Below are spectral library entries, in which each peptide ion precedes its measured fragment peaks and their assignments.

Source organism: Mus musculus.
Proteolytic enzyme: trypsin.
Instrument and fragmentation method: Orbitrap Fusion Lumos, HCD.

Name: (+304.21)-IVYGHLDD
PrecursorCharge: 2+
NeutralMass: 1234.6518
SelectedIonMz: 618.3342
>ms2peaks
m/z 110.071 h 66.5 label immonium H
m/z 136.076 h 5.6 label immonium Y
m/z 167.093 h 8.8 label internal GH-CO
m/z 175.119 h 2.7
m/z 178.262 h 4.0
m/z 195.088 h 5.2 label internal GH
m/z 223.156 h 3.2 label internal HL-CO
m/z 229.119 h 6.0 label internal LD
m/z 230.171 h 3.4
m/z 249.072 h 3.9 label y2+
m/z 251.151 h 5.6 label internal HL
m/z 305.215 h 5.6 label cleaved tag
m/z 308.172 h 2.4 label internal GHL
m/z 348.168 h 2.4
m/z 358.151 h 4.0 label internal YGH
m/z 366.177 h 2.4 label internal HLD
m/z 388.289 h 2.4
m/z 390.304 h 10.8 label a1+
m/z 418.299 h 22.2 label b1+
m/z 423.199 h 3.4 label internal GHLD
m/z 423.762 h 40.3
m/z 437.760 h 30.8 label b5++
m/z 451.321 h 2.6
m/z 480.304 h 3.3
m/z 494.303 h 3.0 label b6++
m/z 499.216 h 5.3 label y4+
m/z 517.368 h 24.9 label b2+
m/z 521.199 h 2.3
m/z 551.815 h 11.0 label b7++
m/z 556.238 h 4.1 label y5+
m/z 609.329 h 3.4 label precursor-H2O++
m/z 652.436 h 3.0 label a3+
m/z 680.432 h 21.2 label b3+
m/z 719.301 h 3.8 label y6+
m/z 737.453 h 100.0 label b4+
m/z 846.521 h 4.2 label a5+
m/z 846.978 h 2.5
m/z 848.482 h 3.3
m/z 874.513 h 5.0 label b5+
m/z 1075.523 h 2.6
Certainty: 99%

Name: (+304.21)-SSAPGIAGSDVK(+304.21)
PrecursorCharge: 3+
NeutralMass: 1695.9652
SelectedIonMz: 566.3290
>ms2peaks
m/z 104.053 h 5.0
m/z 155.082 h 7.6 label internal PG
m/z 175.119 h 6.6
m/z 178.256 h 4.8
m/z 230.170 h 11.5
m/z 240.171 h 10.2
m/z 305.215 h 11.4 label cleaved tag
m/z 346.717 h 4.9
m/z 352.699 h 7.0
m/z 388.288 h 6.3
m/z 409.241 h 6.1
m/z 450.318 h 5.6
m/z 451.320 h 100.0 label y1+
m/z 479.279 h 8.0 label b2+
m/z 506.779 h 7.8
m/z 508.341 h 5.8
m/z 522.321 h 8.5 label a3+
m/z 525.647 h 5.7
m/z 532.306 h 6.8 label b3-H2O+
m/z 534.979 h 11.8
m/z 550.316 h 51.1 label b3+
m/z 550.389 h 24.8 label y2+
m/z 577.994 h 6.4
m/z 582.361 h 24.4
m/z 595.374 h 6.5
m/z 616.336 h 42.9
m/z 665.416 h 10.6 label y3+
m/z 691.393 h 11.1
m/z 692.372 h 11.5
m/z 692.428 h 5.4
m/z 704.391 h 71.7 label b5+
m/z 720.052 h 4.8
m/z 752.450 h 4.8 label y4+
m/z 789.481 h 8.1 label a6+
m/z 809.471 h 14.2 label y5+
m/z 817.475 h 15.5 label b6+
m/z 844.936 h 8.0
m/z 846.444 h 6.0
m/z 880.506 h 6.4 label y6+
m/z 888.512 h 5.1 label b7+
Certainty: 99%